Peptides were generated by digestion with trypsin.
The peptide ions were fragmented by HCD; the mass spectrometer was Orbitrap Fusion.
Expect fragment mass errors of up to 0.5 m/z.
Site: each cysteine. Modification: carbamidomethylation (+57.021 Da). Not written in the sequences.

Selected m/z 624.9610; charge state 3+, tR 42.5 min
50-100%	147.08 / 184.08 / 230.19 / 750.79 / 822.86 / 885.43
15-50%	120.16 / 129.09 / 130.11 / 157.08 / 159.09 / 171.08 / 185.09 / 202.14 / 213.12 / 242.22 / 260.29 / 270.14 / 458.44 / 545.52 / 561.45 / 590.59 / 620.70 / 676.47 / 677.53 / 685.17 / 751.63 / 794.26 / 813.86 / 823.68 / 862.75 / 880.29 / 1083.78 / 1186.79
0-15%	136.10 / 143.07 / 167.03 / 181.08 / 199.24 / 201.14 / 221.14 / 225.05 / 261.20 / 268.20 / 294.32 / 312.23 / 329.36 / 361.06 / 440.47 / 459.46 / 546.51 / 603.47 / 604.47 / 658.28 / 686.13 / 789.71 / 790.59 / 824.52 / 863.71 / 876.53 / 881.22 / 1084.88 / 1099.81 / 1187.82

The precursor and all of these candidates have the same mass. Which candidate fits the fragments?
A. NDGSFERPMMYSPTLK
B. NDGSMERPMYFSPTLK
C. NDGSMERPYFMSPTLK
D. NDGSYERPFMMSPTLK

Chosen: C (NDGSMERPYFMSPTLK).

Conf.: high
Explained peaks: 147.08: y_1 | 260.29: y_2 | 458.44: y_4 | 545.52: y_5 | 676.47: y_6 | 1083.78: y_9 | 620.70: y_10^2 | 685.17: y_11^2 | 750.79: y_12^2 | 794.26: y_13^2 | 822.86: y_14^2 | 880.29: y_15^2 | 230.19: b_2 | 129.09: y_1-H2O | 242.22: y_2-H2O | 440.47: y_4-H2O | 213.12: b_2-NH3 | 270.14: b_3-NH3 | 590.59: b_10-H2O^2 | 202.14: a_2 | 120.16: imm F | 136.10: imm Y | 459.46: y_4 13C | 546.51: y_5 13C | 677.53: y_6 13C | 1084.88: y_9 13C